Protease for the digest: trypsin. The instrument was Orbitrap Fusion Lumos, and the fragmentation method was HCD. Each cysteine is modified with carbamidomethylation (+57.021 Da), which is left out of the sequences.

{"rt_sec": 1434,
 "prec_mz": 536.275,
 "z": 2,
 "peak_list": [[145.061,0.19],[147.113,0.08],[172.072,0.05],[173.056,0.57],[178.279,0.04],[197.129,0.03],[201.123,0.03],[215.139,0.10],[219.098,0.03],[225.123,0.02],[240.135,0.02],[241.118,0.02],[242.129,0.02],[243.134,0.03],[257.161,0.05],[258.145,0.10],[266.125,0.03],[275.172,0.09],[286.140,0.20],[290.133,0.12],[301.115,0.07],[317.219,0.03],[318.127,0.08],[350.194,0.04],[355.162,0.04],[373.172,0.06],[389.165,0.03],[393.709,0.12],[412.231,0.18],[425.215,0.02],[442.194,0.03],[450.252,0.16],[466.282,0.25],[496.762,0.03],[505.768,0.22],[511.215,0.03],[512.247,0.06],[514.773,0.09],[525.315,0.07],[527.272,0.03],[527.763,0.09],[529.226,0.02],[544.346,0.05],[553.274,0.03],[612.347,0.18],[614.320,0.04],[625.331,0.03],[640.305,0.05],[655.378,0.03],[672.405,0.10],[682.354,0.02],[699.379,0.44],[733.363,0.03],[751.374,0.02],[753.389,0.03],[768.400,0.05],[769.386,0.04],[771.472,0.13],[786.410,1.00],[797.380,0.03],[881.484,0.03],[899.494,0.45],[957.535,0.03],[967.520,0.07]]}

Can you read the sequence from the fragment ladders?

The precursor ion (m/z 536.275, charge 2+) has a neutral mass of 1070.535 Da.

y ladder as read from the C-terminus, with water plus a proton (19.018) as the base:
y1 147.113: +128.095 = K
y2 275.172: +128.059 = Q
y3 412.231: +137.059 = H
y4 525.315: +113.084 = L/I
y5 612.347: +87.032 = S
y6 699.379: +87.032 = S
y7 786.410: +87.031 = S
y8 899.494: +113.084 = L/I
The gap from the last y ion to the whole peptide (MH+) is 172.05, which corresponds to possibly D + G (order not shown)

We read the b series from the N-terminus, starting from a proton (1.007):
b? 173.056: +172.049 = possibly D + G (order not shown)
b? 286.140: +113.084 = L/I
b? 373.172: +87.032 = S
b? 797.380: +424.208 = a gap, left open
End of the b ladder to MH+ - H2O: 256.15 = possibly K + Q (order not shown)

Sequence with mass gaps: [172.049]LSSSLHQK. Leu and Ile weigh the same, so both are written L.

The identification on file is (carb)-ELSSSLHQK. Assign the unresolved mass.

The gap of 172.049 is (carb)-E, calculated 172.048.
The peptide's calculated mass is 1070.536 Da.

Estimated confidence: highly likely
Peak assignments:
| m/z | ion |
|---|---|
| 145.06 | a1 |
| 147.11 | y1 |
| 173.06 | b1 |
| 201.12 | int LS |
| 257.16 | y2-H2O |
| 258.15 | a2 |
| 266.13 | int HQ |
| 275.17 | y2 |
| 286.14 | b2 |
| 350.19 | y6²⁺ |
| 355.16 | b3-H2O |
| 373.17 | b3 |
| 393.71 | y7²⁺ |
| 412.23 | y3 |
| 425.22 | int SSLH |
| 442.19 | b4-H2O |
| 450.25 | y8²⁺ |
| 525.32 | y4 |
| 527.27 | precursor-H2O²⁺ |
| 527.76 | precursor-NH3²⁺ |
| 529.23 | b5-H2O |
| 612.35 | y5 |
| 682.35 | y6-NH3 |
| 699.38 | y6 |
| 768.40 | y7-H2O |
| 769.39 | y7-NH3 |
| 786.41 | y7 |
| 797.38 | b7 |
| 881.48 | y8-H2O |
| 899.49 | y8 |